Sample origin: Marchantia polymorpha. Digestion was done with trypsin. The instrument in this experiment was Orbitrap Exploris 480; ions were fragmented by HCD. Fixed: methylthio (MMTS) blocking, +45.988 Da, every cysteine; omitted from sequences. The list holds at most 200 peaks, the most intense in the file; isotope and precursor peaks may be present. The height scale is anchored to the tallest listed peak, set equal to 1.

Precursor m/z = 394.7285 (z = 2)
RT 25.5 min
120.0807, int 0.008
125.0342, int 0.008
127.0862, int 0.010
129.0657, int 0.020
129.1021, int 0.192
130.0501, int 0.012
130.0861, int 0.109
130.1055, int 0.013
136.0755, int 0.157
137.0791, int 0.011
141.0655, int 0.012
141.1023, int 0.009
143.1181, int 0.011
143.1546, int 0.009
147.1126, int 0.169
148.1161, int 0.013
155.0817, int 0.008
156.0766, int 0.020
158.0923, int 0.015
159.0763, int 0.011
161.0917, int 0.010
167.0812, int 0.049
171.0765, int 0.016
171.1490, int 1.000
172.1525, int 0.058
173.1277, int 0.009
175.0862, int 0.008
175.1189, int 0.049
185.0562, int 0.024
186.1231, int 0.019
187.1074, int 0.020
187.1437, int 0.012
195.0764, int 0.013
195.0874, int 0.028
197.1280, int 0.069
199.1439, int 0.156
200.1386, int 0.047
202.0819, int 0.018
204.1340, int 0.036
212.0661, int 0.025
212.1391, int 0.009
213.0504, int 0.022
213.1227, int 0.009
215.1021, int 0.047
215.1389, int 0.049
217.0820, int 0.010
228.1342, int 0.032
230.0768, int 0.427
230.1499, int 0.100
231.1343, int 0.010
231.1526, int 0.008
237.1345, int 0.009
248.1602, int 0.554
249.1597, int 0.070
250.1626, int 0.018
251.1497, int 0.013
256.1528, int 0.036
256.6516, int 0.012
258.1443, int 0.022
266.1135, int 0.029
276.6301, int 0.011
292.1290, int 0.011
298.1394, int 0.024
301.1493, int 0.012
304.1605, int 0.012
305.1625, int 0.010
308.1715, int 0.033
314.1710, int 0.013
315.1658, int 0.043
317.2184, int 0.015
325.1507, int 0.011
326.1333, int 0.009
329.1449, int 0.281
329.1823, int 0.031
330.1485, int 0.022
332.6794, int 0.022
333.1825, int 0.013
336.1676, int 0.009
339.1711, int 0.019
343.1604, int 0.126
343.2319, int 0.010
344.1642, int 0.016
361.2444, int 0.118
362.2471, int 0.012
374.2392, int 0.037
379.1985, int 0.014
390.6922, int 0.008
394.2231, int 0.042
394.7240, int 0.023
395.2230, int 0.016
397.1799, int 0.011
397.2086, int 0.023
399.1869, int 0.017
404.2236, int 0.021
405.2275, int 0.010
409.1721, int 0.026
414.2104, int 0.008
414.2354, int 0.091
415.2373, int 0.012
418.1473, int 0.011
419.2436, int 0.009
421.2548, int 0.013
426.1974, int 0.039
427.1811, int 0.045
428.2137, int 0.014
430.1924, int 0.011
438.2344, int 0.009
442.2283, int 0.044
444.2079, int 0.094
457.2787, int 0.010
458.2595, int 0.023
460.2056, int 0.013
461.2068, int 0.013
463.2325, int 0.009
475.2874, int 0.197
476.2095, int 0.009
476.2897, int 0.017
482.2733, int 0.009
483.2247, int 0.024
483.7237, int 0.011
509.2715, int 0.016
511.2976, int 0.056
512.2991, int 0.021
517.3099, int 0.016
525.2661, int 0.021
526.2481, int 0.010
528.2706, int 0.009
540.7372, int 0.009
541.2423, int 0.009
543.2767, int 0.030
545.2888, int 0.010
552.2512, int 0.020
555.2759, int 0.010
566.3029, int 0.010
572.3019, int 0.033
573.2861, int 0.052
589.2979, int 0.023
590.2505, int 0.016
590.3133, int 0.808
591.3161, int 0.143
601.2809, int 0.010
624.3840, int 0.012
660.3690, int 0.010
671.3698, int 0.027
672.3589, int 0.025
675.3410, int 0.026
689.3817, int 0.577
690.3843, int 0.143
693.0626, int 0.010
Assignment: VVDNITK, probability 0.99
Formula: C34H61N9O12
Error: -1.9 ppm
Explained intensity: 74%
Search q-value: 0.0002
Order taken from the database: none
Interpreted peaks:
147.1126 → y1
248.1602 → y2
361.2444 → y3
475.2874 → y4
590.3133 → y5
689.3817 → y6
199.1439 → b2
314.1710 → b3
428.2137 → b4
129.1021 → y1-H2O
130.0861 → y1-NH3
230.1499 → y2-H2O
231.1343 → y2-NH3
343.2319 → y3-H2O
457.2787 → y4-H2O
458.2595 → y4-NH3
572.3019 → y5-H2O
573.2861 → y5-NH3
671.3698 → y6-H2O
672.3589 → y6-NH3
171.1490 → a2
187.1074 → int(VD-CO)
187.1437 → int(IT-CO)
197.1280 → int(IT-H2O)
200.1386 → int(NI-CO)
202.0819 → int(DN-CO)
215.1021 → int(VD)
215.1389 → int(IT)
228.1342 → int(NI)
230.0768 → int(DN)
329.1449 → int(VDN)
329.1823 → int(NIT)
343.1604 → int(DNI)
442.2283 → int(VDNI)
444.2079 → int(DNIT)
130.1055 → y1-H2O isotope
148.1161 → y1 isotope
172.1525 → a2 isotope
231.1526 → y2-H2O isotope
330.1485 → int(VDN) isotope
344.1642 → int(DNI) isotope
362.2471 → y3 isotope
476.2897 → y4 isotope
591.3161 → y5 isotope
690.3843 → y6 isotope